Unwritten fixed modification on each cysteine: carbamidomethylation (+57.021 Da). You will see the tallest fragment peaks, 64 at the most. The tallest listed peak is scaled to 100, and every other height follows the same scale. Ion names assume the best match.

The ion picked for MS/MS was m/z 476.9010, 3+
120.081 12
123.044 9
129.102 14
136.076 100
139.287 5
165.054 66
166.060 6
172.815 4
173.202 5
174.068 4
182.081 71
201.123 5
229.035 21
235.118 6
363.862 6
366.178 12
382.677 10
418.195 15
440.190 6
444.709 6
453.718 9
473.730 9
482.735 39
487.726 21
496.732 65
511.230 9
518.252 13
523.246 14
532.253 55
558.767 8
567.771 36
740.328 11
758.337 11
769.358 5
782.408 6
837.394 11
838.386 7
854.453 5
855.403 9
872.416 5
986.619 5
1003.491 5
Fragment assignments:
y1 +Y	182.081
b3 +IDH	366.178
b8	855.403
b9 2+ +H	496.732
b10 2+ +A	532.253
b11 2+ +A	567.771
b7-H2O	740.328
b8-H2O	837.394
b9-H2O 2+	487.726
b10-H2O 2+	523.246
b11-H2O 2+	558.767
a2	201.123
internal-PH	235.118
F immonium	120.081
Y immonium	136.076
What it could be:
1) IDHTGFSPHAAIY (firm)
Modified residues: none
Explained intensity: 59%
Bond coverage: 6 of 12
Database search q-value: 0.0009
Protein match: Gamma-adducin (ADD3, Q9UEY8)
Residues: 208-220
Protein's organism: Homo sapiens
Peptide ends: one end was not made by the enzyme
Order taken from the database: I1-H3, T4-P8

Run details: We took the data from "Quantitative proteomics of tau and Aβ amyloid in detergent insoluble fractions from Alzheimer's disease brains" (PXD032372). Sample: Homo sapiens. Proteins were cut into peptides with trypsin. Note that the data were acquired on Orbitrap Eclipse with HCD fragmentation.